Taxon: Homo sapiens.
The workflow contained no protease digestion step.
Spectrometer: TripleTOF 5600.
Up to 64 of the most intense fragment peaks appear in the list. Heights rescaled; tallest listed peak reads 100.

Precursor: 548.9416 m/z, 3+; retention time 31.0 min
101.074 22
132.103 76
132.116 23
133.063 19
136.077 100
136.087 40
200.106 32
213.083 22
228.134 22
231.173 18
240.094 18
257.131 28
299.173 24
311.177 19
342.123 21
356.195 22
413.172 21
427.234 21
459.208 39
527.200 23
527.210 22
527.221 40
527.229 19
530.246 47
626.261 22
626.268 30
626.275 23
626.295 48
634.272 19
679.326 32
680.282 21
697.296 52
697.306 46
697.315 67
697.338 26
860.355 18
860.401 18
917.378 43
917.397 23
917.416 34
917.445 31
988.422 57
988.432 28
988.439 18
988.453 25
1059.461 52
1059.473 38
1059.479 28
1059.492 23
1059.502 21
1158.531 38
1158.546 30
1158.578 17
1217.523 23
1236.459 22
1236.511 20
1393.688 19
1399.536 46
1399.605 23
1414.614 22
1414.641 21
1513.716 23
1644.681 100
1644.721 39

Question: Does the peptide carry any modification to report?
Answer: None.

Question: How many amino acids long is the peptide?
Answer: Number of residues: 17.

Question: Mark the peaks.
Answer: y1 (132.103), y2 (231.173), b5 (527.210), b6 (626.275), b7 (697.315), b9 (917.397), b10 (988.439), b11 (1059.473), b12 (1158.546), b15 (1414.641), b16 (1513.716), b7-NH3 (680.282), int(AGV) (228.134), int(AVQ) (299.173), int(VQAG) (356.195), imm(Y) (136.077)

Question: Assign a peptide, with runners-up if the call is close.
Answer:
* NPDEAVAYGAAVQAGVL	99%